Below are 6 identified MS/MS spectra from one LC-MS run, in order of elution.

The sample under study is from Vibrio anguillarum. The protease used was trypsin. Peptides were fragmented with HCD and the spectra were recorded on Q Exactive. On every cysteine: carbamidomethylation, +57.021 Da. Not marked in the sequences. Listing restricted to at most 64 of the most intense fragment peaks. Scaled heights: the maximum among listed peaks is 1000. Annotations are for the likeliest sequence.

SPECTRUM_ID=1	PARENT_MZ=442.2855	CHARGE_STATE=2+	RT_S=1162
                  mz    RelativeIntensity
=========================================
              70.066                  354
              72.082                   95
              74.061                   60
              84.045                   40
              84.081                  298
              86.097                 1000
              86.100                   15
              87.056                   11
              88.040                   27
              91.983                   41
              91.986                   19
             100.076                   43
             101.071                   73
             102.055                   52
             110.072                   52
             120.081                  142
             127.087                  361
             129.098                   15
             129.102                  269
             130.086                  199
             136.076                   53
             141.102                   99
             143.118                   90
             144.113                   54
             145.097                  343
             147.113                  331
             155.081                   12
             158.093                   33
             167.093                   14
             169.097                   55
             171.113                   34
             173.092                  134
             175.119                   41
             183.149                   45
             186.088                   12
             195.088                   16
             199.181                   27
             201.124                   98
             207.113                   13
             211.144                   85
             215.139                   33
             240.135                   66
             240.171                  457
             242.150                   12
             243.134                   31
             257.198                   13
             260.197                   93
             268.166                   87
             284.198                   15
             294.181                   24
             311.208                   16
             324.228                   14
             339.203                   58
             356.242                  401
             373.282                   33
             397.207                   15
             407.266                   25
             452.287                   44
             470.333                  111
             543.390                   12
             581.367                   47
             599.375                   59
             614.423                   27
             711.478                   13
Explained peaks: y1 +K = 147.113, y2 +L = 260.197, y3 +L = 373.282, y5 +AV = 543.390, y6 +A = 614.423, y7 +P = 711.478, y7(2+) = 356.242, b2 +TA = 173.092, y1-H2O = 129.102, y1-NH3 = 130.086, b2-H2O = 155.081, a1 = 74.061, a2 = 145.097, a3 = 242.150, AP-CO internal = 141.102, AV-CO internal = 143.118, AP internal = 169.097, AV internal = 171.113, APA internal = 240.135, AVL internal = 284.198, PAAV internal = 339.203, PAAVL internal = 452.287, imm P = 70.066, imm V = 72.082, imm K-NH3 = 84.081, imm L/I = 86.097
Suggested sequence: TAPAAVLLK
Confidence in the match: 0.99

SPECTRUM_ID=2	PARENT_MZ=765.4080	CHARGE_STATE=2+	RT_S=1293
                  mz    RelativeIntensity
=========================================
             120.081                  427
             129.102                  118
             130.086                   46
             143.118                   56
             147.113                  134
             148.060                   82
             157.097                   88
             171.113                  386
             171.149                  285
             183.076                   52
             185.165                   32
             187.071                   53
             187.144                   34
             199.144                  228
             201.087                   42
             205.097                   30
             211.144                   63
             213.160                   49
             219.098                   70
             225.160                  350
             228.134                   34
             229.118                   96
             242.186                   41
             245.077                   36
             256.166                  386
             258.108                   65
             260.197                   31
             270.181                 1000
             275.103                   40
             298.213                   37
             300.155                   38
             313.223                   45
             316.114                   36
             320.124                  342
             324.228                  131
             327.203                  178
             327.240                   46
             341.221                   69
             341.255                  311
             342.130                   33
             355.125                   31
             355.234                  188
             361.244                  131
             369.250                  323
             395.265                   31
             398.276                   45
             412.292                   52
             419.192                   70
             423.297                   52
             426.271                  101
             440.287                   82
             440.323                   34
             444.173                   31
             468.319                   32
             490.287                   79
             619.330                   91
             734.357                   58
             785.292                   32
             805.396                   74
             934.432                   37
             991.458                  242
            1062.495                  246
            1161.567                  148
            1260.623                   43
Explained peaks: y1 +K = 147.113, y2 +I = 260.197, y3 +T = 361.244, y4 +E = 490.287, y5 +E = 619.330, y6 +D = 734.357, y7 +A = 805.396, y8 +E = 934.432, y9 +G = 991.458, y10 +A = 1062.495, y11 +V = 1161.567, y12 +V = 1260.623, b2 +IG = 171.113, b3 +V = 270.181, b4 +V = 369.250, b5 +V = 468.319, y1-H2O = 129.102, y1-NH3 = 130.086, a2 = 143.118, a3 = 242.186, a4 = 341.255, a5 = 440.323, GV internal = 157.097, VV-CO internal = 171.149, EA-H2O internal = 183.076, GE internal = 187.071, VV internal = 199.144, EA internal = 201.087, VAG internal = 228.134, DE internal = 245.077, GVV internal = 256.166, AGE internal = 258.108, VVV internal = 298.213, EAD internal = 316.114, VVAG internal = 327.203, GVVV internal = 355.234
Suggested sequence: IGVVVAGEADEETIK
Confidence in the match: 0.99

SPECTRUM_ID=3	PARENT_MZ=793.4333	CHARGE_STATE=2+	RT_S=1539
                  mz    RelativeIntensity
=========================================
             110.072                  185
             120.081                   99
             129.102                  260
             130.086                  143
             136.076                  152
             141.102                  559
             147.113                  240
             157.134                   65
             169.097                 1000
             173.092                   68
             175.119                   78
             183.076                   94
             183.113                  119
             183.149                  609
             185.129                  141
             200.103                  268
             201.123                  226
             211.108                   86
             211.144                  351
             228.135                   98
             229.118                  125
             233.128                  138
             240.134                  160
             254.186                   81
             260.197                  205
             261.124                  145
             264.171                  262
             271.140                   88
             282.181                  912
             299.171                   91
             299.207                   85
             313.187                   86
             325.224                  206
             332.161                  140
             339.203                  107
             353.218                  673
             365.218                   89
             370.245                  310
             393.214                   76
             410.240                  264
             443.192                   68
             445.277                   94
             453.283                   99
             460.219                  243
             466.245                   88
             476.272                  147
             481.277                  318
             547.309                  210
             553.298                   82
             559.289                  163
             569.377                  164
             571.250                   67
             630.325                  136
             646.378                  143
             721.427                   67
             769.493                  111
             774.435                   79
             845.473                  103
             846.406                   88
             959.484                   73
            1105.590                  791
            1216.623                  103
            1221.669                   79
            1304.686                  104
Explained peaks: y1 +K = 147.113, y2 +I = 260.197, y4 +SE = 476.272, y5 +A = 547.309, y6 +V = 646.378, y7 +Q = 774.435, y8 +A = 845.473, y10 +PY = 1105.590, y10(2+) = 553.298, y12 +AQ = 1304.686, b2 +AP = 169.097, b3 +I = 282.181, b4 +A = 353.218, b5 +Q = 481.277, y1-H2O = 129.102, y1-NH3 = 130.086, y11-NH3 = 1216.623, b3-H2O = 264.171, a2 = 141.102, a3 = 254.186, a4 = 325.224, a5 = 453.283, IA-CO internal = 157.134, PI-CO internal = 183.149, IA internal = 185.129, AQ internal = 200.103, PI internal = 211.144, QV internal = 228.135, PY-CO internal = 233.128, PY internal = 261.124, AQV internal = 299.171, IAQ internal = 313.187, PYA internal = 332.161, PIAQ internal = 410.240, AQPY internal = 460.219, PYAQV internal = 559.289, PYAQVA internal = 630.325, imm Y = 136.076
Suggested sequence: APIAQPYAQVASEIK
Confidence in the match: 0.99

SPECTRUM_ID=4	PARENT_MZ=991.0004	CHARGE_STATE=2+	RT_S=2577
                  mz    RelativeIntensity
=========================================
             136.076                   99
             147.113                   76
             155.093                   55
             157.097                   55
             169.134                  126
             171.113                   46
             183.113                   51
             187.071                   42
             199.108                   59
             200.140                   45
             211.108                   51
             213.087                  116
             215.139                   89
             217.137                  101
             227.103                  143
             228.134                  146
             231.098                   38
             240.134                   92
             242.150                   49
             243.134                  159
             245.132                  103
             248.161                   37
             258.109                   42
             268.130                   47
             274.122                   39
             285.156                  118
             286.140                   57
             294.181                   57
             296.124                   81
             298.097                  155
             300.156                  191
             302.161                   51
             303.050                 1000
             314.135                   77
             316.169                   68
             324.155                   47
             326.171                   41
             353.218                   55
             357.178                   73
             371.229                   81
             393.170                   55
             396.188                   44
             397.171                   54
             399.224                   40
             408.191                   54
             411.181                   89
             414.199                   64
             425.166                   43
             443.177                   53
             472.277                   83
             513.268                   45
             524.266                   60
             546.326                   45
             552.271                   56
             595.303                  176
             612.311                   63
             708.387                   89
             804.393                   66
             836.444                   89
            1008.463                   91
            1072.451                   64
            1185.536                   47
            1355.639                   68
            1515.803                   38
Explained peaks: y1 +K = 147.113, y2 +F = 294.181, y5 +NGF = 612.311, y9 = 1072.451, y10 +I = 1185.536, y12 +GL = 1355.639, b2 +IE = 243.134, b3 +G = 300.156, b4 +V = 399.224, a2 = 215.139, a4 = 371.229
Suggested sequence: IEGVQVGLINCADNGFFK
Confidence in the match: 0.99

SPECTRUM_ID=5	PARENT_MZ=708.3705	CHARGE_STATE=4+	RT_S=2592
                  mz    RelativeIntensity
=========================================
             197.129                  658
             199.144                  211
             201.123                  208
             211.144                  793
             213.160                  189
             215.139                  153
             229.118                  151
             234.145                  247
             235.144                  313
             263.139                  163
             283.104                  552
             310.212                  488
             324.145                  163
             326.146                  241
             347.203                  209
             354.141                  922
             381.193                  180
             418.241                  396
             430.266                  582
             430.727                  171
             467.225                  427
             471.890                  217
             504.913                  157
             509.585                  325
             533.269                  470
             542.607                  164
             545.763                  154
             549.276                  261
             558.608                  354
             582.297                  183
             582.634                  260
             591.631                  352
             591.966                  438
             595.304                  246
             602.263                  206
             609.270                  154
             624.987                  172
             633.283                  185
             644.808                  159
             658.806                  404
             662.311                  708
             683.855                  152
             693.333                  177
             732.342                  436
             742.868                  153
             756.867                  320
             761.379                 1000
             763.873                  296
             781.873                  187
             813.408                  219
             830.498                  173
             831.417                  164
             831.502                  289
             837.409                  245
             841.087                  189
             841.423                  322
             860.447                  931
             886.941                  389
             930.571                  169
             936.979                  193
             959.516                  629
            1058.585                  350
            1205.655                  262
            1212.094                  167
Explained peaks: y3 +RDK = 418.241, y4 +D = 533.269, y5 +E = 662.311, y6 +V = 761.379, y6(2+) = 381.193, y7 +V = 860.447, y7(2+) = 430.727, y8 +V = 959.516, y9 +V = 1058.585, y10 +F = 1205.655, y21(3+) = 841.087, b2 +VP = 197.129, b3 +L = 310.212, b10(2+) = 545.763, b13(2+) +VWH = 756.867, b13(3+) = 504.913, b14(2+) +L = 813.408, b14(3+) = 542.607, b15(2+) +F = 886.941, b15(3+) = 591.631, VV internal = 199.144, VE-CO internal = 201.123, PL internal = 211.144, LV internal = 213.160, VE internal = 229.118, WH internal = 324.145, b15(3+) isotope = 591.966, y21(3+) isotope = 841.423
Suggested sequence: VPLVEDDNAHVWHLFVVVVEDRDK
Confidence in the match: 0.99

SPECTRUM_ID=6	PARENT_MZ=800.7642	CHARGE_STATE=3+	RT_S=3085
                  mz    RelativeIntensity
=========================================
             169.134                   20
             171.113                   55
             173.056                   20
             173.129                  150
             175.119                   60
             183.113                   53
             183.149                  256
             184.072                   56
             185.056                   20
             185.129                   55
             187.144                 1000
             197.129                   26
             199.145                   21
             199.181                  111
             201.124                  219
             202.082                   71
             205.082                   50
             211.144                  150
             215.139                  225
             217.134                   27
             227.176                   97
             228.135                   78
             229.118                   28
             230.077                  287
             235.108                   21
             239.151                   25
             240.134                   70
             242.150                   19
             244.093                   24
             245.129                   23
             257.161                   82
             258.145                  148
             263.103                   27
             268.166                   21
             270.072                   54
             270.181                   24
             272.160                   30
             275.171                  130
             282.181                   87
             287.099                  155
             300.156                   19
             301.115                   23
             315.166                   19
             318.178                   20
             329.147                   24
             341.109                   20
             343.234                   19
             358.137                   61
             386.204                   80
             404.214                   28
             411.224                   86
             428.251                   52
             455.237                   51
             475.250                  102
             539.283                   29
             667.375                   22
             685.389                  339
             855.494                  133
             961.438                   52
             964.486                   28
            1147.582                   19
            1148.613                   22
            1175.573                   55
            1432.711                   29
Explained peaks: y2 +QK = 275.171, y3 +E = 404.214, y4 +A = 475.250, y6 +PL = 685.389, y8 +GL = 855.494, y8(2+) = 428.251, b2 +TI = 215.139, b10 = 1175.573, b13 +LSG = 1432.711, y2-H2O = 257.161, y2-NH3 = 258.145, y3-H2O = 386.204, y6-H2O = 667.375, b2-H2O = 197.129, a2 = 187.144, a10 = 1147.582, GI internal = 171.113, LS-CO internal = 173.129, LS-H2O internal = 183.113, LP-CO internal = 183.149, AL internal = 185.129, LS internal = 201.124, ND-CO internal = 202.082, LP internal = 211.144, IN internal = 228.135, ND internal = 230.077, DF-CO internal = 235.108, DF internal = 263.103, GLP internal = 268.166, PLA internal = 282.181, DAL internal = 300.156, NDA internal = 301.115, SGIG internal = 315.166, AEQ internal = 329.147, PLAE internal = 411.224, PLAEQ internal = 539.283
Suggested sequence: TINDALRDFELSGIGLPLAEQK
Confidence in the match: 0.90